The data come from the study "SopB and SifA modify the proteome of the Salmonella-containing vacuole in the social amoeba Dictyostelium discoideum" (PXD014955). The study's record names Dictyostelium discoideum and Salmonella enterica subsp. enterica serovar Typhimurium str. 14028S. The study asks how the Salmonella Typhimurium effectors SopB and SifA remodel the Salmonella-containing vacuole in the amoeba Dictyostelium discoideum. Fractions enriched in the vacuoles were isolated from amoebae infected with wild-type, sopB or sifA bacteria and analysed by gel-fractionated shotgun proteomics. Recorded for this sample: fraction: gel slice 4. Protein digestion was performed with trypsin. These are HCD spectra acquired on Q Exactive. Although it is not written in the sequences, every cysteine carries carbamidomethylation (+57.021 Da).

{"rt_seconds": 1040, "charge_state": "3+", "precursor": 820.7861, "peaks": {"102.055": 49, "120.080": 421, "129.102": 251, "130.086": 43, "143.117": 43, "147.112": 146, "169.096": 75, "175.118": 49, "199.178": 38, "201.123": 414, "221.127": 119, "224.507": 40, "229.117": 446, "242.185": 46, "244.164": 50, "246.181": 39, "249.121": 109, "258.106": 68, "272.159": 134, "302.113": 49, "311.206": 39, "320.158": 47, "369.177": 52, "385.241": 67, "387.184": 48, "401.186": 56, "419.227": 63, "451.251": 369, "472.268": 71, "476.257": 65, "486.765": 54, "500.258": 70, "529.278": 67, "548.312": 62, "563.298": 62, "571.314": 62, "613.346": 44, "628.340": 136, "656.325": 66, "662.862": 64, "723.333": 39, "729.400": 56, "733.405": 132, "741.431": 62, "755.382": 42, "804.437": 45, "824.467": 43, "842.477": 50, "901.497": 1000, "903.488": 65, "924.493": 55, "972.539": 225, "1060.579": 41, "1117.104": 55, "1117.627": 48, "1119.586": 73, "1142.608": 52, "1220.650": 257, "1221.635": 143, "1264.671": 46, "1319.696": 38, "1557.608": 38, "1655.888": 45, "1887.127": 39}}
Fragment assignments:
mz,ion
102.055,imm E
120.080,imm F
129.102,y1-H2O
130.086,y1-NH3
147.112,y1
169.096,AP internal
201.123,a2
221.127,TF-CO internal
229.117,b2
242.185,IK internal
246.181,y2
249.121,TF internal
272.159,TGI internal
302.113,PGM[Oxidation] internal
320.158,TFA internal
369.177,b4-H2O
385.241,TGII internal
387.184,b4
401.186,PGM[Oxidation]V internal
419.227,VTFA internal
451.251,y9^2+
486.765,y10^2+
500.258,b5
563.298,y5
571.314,b11^2+
613.346,b6
662.862,b13-NH3^2+
733.405,y7
804.437,y8
901.497,y9
924.493,y18^2+
972.539,y10
1119.586,y11
1220.650,y12
1319.696,y13
1655.888,y17-CH4SO
Peptide candidates:
  VETGIIKPGM[Oxidation]VVTFAPAGLSTEVK: 99%
Mods: oxidation on M10
Elemental formula: C111H186N26O34S
Calculated monoisotopic mass: 2459.3345 Da
Precursor mass error: +0.8 ppm
Intensity explained: 77%
Bonds covered: 14 of 23
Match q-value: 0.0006
Measured neutral mass: 2459.336 Da
Stretches of unproven order: V1-E2, T3-G4, K7-V11, G18-L19, S20-E22